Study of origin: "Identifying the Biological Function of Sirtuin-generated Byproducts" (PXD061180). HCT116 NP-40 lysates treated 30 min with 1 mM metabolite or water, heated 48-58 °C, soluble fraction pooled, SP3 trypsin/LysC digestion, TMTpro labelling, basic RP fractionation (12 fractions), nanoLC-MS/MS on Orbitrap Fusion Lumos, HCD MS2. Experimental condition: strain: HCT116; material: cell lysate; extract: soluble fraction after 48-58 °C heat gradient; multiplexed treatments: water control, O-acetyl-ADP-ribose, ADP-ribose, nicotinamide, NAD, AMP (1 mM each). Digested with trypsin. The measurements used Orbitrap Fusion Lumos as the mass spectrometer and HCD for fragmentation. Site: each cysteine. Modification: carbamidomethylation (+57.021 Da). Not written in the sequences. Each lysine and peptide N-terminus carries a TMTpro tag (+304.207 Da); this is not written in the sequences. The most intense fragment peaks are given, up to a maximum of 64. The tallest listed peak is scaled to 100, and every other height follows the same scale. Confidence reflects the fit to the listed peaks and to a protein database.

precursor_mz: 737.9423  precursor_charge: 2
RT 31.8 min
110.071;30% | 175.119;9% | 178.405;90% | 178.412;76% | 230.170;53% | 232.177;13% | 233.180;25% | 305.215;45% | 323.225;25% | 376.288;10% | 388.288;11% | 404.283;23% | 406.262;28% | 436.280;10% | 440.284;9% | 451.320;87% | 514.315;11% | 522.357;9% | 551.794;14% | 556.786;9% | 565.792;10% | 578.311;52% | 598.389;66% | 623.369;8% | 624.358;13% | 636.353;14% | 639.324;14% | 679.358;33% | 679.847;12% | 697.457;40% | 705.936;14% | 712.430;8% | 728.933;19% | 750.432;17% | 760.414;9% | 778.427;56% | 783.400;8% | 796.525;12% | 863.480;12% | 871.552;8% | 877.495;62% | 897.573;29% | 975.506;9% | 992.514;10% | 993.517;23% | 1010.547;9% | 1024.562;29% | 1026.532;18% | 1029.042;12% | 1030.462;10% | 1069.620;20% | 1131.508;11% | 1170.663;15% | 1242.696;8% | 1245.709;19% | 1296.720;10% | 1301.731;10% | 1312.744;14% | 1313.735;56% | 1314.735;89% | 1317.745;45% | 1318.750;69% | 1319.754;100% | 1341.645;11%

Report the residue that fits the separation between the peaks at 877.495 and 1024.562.
That is a gap of 147.067, so it matches phenylalanine (F) (residue mass 147.068).

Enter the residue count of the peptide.
Peptide length = 8 residues.

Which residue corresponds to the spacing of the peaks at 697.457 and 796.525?
The residue matching the gap of 99.068 is valine (V), residue mass 99.068.

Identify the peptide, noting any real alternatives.
TGDTVVFK
Confidence: 0.99

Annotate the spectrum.
- whole tag, 305.215
- b1, 406.262
- y5-H2O^2, 440.284
- y1, 451.320
- b3, 578.311
- y2, 598.389
- b4, 679.358
- y3, 697.457
- p-H2O^2, 728.933
- a5, 750.432
- b5-H2O, 760.414
- b5, 778.427
- y4, 796.525
- b6, 877.495
- y5, 897.573
- b7, 1024.562
- y7, 1069.620

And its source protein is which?
Malonate--CoA ligase ACSF3, mitochondrial (ACSF3, Q4G176), residues 455 to 462.